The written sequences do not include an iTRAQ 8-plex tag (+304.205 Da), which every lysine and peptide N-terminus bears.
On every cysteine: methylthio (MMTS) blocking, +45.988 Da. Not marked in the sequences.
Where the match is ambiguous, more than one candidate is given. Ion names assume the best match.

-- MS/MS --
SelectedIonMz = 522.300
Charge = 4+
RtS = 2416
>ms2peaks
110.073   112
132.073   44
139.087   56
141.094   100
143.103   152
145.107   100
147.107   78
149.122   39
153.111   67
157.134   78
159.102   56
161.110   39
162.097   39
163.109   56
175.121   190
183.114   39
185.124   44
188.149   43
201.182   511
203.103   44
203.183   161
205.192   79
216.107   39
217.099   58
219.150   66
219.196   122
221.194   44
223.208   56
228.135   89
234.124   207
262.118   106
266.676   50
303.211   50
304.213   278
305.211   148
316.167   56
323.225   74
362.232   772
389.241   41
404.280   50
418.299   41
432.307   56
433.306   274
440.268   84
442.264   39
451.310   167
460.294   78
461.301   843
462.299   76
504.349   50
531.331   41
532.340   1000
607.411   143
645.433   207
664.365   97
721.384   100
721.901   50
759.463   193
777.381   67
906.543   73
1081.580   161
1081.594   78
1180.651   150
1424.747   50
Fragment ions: y1 (175.121), IN internal (228.135), NF-CO internal (234.124), NF internal (262.118), y2^2 (304.213), intact tag (305.211), b1 (362.232), a2 (433.306), b2 (461.301), a3 (504.349), b3 (532.340), y2 (607.411), b4 (645.433), y8^2 (664.365), y9^2 (721.384), b5 (759.463), b6 (906.543), y6 (1081.580), y7 (1180.651), y9-NH3 (1424.747)
Sequence: GVAINFVTEEDKR (99%)
Chemical formula: C78[13C]14H152N24[15N]2O28
Monoisotopic mass: 2085.1680 Da
Explained intensity: 60%
Backbone bonds with an ion: 9 of 12
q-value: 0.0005
Protein: Eukaryotic initiation factor 4A-II (EIF4A2, Q14240)
Neutral mass: 2085.171 Da
Order not shown by the fragments: T8-D11

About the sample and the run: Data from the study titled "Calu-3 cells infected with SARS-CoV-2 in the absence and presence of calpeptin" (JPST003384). The origin of the sample is Homo sapiens. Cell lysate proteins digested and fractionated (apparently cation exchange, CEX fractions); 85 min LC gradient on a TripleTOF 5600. Sample details: strain: Calu-3; material: cells. The proteins had been digested by trypsin. For these measurements the instrument was TripleTOF 5600.